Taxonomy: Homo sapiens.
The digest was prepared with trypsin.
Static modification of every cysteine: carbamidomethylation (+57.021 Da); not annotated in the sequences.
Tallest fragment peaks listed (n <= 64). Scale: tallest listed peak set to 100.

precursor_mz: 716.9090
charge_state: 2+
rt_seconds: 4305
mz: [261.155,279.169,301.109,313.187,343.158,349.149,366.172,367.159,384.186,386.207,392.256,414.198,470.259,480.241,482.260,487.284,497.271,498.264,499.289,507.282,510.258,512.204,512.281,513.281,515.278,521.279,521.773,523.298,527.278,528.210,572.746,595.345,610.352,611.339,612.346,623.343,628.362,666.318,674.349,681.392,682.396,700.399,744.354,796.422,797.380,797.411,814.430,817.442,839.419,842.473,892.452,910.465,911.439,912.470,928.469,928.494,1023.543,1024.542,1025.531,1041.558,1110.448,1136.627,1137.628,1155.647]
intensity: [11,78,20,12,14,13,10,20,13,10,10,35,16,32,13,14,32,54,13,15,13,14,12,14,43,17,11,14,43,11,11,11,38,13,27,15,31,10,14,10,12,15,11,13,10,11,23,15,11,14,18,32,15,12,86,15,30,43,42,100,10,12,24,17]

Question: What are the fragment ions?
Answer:
* 279.169 = y2
* 392.256 = y3
* 515.278 = b5
* 628.362 = b6
* 814.430 = b8
* 928.469 = b9
* 1041.558 = b10
* 384.186 = b4-H2O
* 497.271 = b5-H2O
* 498.264 = b5-NH3
* 610.352 = b6-H2O
* 611.339 = b6-NH3
* 681.392 = b7-H2O
* 796.422 = b8-H2O
* 797.411 = b8-NH3
* 910.465 = b9-H2O
* 911.439 = b9-NH3
* 1023.543 = b10-H2O
* 1024.542 = b10-NH3
* 1136.627 = b11-H2O
* 1137.628 = b11-NH3
* 487.284 = a5
* 343.158 = internal DNI
* 414.198 = internal IADN

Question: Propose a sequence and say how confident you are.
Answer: QATTIIADNIIFL, 99%

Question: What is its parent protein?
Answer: Single-stranded DNA-binding protein, mitochondrial (SSBP1, Q04837), residues 128 to 140.